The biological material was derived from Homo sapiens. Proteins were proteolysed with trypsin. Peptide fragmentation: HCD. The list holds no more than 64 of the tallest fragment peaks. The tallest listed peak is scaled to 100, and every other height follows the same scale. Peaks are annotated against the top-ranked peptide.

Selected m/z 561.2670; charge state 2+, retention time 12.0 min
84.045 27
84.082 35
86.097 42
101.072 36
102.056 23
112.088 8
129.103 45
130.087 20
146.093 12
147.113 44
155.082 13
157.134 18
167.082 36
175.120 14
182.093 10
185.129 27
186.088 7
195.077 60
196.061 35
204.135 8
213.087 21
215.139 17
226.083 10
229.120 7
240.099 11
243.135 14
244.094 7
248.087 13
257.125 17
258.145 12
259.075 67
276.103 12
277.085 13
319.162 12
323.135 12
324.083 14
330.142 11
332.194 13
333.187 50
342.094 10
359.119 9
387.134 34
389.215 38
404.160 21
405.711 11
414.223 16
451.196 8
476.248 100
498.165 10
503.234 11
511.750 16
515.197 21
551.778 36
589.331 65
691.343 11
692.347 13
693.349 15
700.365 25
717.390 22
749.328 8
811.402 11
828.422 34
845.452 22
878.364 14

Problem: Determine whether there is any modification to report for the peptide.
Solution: Yes, the peptide carries oxidation on M2.

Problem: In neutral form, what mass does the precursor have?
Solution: 1120.519 Da, calculated as (m/z − 1.00728) × 2.

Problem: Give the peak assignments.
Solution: 147.113 -> y1 +K; 332.194 -> y3 +GQ; 389.215 -> y4 +G; 476.248 -> y5 +S; 589.331 -> y6 +L; 717.390 -> y7 +Q; 845.452 -> y8 +Q; 277.085 -> b2 +EM(+15.99); 129.103 -> y1-H2O; 130.087 -> y1-NH3; 258.145 -> y2-NH3; 700.365 -> y7-NH3; 828.422 -> y8-NH3; 414.223 -> y8-H2O(2+); 213.087 -> b2-CH4SO; 259.075 -> b2-H2O; 387.134 -> b3-H2O; 515.197 -> b4-H2O; 102.056 -> a1; 186.088 -> internal-GQ; 257.125 -> internal-QQ; 276.103 -> internal-M(+15.99)Q; 330.142 -> internal-SGGQ; 404.160 -> internal-M(+15.99)QQ; 84.045 -> Imm-E-H2O; 84.082 -> Imm-K-NH3; 86.097 -> Imm-L/I; 101.072 -> Imm-Q

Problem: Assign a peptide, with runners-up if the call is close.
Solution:
1. EM(+15.99)QQLSGGQK, probability 99%